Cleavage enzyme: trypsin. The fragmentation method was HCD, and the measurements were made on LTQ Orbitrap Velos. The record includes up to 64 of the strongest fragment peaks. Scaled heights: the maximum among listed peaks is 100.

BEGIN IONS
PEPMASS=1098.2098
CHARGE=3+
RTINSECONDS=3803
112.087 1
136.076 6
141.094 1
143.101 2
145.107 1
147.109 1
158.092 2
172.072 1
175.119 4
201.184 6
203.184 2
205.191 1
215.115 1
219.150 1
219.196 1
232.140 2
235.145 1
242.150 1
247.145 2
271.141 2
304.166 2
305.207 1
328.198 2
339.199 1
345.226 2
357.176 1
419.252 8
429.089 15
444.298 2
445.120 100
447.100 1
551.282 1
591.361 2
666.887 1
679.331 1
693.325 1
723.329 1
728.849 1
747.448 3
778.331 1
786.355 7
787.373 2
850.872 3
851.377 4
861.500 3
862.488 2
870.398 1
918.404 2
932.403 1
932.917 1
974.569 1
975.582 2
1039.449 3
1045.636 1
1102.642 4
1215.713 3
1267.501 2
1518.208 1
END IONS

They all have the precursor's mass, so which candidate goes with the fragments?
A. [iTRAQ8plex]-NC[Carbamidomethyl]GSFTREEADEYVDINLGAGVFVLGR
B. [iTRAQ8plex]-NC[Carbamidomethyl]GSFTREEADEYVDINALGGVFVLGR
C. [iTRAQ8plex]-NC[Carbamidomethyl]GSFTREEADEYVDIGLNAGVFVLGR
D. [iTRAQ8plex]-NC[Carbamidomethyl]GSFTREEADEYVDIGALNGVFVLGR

Answer: D ([iTRAQ8plex]-NC[Carbamidomethyl]GSFTREEADEYVDIGALNGVFVLGR). How many b and y ions match? 17 for A, 17 for B, 18 for C and 20 for D.

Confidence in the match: 99%
Annotated peaks: 112.087 [immonium R-NH3], 136.076 [immonium Y], 158.092 [y1-NH3+], 175.119 [y1+], 215.115 [y2-NH3+], 232.140 [y2+], 242.150 [internal IGA], 271.141 [internal NGV], 304.166 [internal GVF], 305.207 [intact tag], 328.198 [y3-NH3+], 345.226 [y3+], 357.176 [internal DIGA], 419.252 [b1+], 444.298 [y4+], 551.282 [a2+], 591.361 [y5+], 693.325 [b9++], 723.329 [b4+], 728.849 [b10++], 747.448 [y7+], 786.355 [b11++], 850.872 [b12++], 851.377 [b12++ isotope], 861.500 [y8+], 870.398 [b5+], 932.403 [b13++], 932.917 [b13++ isotope], 974.569 [y9+], 1039.449 [b15++], 1045.636 [y10+], 1102.642 [y11+], 1215.713 [y12+]